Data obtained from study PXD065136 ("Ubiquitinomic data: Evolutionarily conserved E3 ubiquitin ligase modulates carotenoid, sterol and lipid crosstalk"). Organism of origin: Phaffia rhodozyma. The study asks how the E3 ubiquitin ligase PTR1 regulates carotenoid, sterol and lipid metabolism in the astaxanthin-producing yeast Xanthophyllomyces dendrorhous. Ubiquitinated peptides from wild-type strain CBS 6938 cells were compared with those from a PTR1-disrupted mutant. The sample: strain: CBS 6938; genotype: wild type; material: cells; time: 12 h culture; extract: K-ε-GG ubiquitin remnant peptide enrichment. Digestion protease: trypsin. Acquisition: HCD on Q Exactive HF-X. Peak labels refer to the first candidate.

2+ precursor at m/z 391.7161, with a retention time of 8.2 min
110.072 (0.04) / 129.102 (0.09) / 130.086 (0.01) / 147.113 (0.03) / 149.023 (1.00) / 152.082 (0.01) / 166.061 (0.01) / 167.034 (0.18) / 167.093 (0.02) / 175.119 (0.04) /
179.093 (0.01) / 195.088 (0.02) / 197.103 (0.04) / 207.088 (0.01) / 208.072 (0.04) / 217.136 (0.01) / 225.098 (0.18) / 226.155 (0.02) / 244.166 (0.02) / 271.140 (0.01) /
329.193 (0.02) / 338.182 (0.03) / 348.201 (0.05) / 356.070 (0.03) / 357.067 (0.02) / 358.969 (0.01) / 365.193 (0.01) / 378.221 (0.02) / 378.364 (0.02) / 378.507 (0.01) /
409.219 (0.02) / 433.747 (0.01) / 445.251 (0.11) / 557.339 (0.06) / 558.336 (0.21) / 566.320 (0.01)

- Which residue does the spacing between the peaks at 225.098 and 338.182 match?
  That is a gap of 113.084, so it matches leucine or isoleucine (L/I) (residue mass 113.084).

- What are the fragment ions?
  175.119 [y1 +R] | 445.251 [y4 +GNV] | 558.336 [y5 +L] | 348.201 [y6++ +H] | 225.098 [b2 +SH] | 338.182 [b3 +L] | 207.088 [b2-H2O] | 197.103 [a2] | 271.140 [int. GNV] | 110.072 [imm. H]

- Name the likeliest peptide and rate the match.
    SHLGNVR | 98%